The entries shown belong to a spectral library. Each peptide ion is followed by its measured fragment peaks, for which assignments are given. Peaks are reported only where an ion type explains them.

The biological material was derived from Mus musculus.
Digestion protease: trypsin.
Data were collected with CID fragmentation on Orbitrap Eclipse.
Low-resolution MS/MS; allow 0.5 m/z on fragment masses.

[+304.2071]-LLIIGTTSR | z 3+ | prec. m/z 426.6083
* 317.8 -> 25 (y6^2)
* 363.2 -> 4 (y3)
* 365.5 -> 12 (y7-H2O^2)
* 379.4 -> 76 (b4^2)
* 407.9 -> 20 (b5^2)
* 420.8 -> 27 (precursor-H2O^3)
* 458.3 -> 6 (b6^2)
* 464.4 -> 10 (y4)
* 503.4 -> 51 (a2)
* 521.4 -> 56 (y5)
* 531.6 -> 50 (b2)
* 616.4 -> 42 (a3)
* 634.3 -> 7 (y6)
* 644.5 -> 100 (b3)
* 645.6 -> 13 (b3+i)
* 757.8 -> 6 (b4)
Match confidence: 99%

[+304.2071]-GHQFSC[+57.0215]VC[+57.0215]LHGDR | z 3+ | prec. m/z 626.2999
* 314.2 -> 90 (b3^2)
* 347.1 -> 38 (y3)
* 362.4 -> 19 (b1)
* 387.7 -> 33 (b4^2)
* 431.3 -> 34 (b5^2)
* 484.3 -> 43 (y4)
* 499.4 -> 95 (b2)
* 502.3 -> 44 (b6-H2O^2)
* 511.4 -> 33 (b6^2)
* 552.1 -> 24 (y9^2 or b7-H2O^2)
* 560.8 -> 28 (b7^2)
* 597.3 -> 29 (y5)
* 640.7 -> 22 (b8^2)
* 689.9 -> 22 (y11^2)
* 697.3 -> 21 (b9^2)
* 757.3 -> 88 (y6)
* 766.0 -> 51 (b10^2)
* 843.1 -> 33 (b12-H2O^2)
* 851.9 -> 100 (b12^2)
* 856.4 -> 49 (y7)
* 861.6 -> 39 (b5)
* 1016.5 -> 44 (y8)
* 1103.5 -> 85 (y9)
* 1250.4 -> 31 (y10)
Match confidence: 99%